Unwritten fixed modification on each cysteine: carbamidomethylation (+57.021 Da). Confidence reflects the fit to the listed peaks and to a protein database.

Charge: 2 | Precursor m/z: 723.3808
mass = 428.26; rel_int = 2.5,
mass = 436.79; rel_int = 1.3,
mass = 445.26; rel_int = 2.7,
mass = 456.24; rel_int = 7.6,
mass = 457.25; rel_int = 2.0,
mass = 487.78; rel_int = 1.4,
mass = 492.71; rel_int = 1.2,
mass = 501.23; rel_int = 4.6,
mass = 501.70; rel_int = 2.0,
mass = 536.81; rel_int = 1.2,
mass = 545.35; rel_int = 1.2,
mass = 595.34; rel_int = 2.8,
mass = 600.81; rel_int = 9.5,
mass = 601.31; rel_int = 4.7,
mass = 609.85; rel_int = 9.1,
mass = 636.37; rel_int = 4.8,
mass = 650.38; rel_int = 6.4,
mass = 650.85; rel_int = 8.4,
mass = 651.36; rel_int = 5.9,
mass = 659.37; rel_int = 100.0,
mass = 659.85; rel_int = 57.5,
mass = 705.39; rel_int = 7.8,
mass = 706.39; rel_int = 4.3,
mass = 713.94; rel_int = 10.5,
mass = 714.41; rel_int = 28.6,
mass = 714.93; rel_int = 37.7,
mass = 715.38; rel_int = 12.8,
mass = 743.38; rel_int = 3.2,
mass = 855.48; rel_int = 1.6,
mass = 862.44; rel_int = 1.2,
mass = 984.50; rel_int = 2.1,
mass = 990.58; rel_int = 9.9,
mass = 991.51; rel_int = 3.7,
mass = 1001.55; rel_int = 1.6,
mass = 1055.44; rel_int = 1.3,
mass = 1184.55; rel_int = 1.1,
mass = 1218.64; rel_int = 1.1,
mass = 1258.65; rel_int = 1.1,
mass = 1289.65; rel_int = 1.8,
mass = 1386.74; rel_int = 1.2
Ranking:
  RAVEMREEAQVK, very strong, 99%
Modifications: none; Elemental formula: C59H104N20O20S; Explained intensity: 26%; Backbone bonds with an ion: 5 of 11; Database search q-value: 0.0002; Source protein: ATP synthase subunit b (atpF, A0A1E7YIZ8); Taxon: Acidithiobacillus caldus; Precursor neutral mass: 1444.747 Da
Fragment assignments:
y4: 445.26
y8: 990.58
y10 2+: 609.85
b4: 456.24
b6: 743.38
b8: 1001.55
b8 2+: 501.23
b11 2+: 650.38
y11-H2O 2+: 636.37
b8-NH3: 984.50
b10 2+ or y10-H2O 2+: 600.81
precursor-H2O 2+: 714.41
b4 isotope: 457.25
y8 isotope: 991.51

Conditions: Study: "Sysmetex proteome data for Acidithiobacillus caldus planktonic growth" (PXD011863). Taxonomy: Acidithiobacillus caldus. Recorded for this sample: material: planktonic cells. Proteolysis: trypsin. MS/MS acquired on LTQ Orbitrap Elite. The fragment scans are low resolution (about ±0.5 m/z).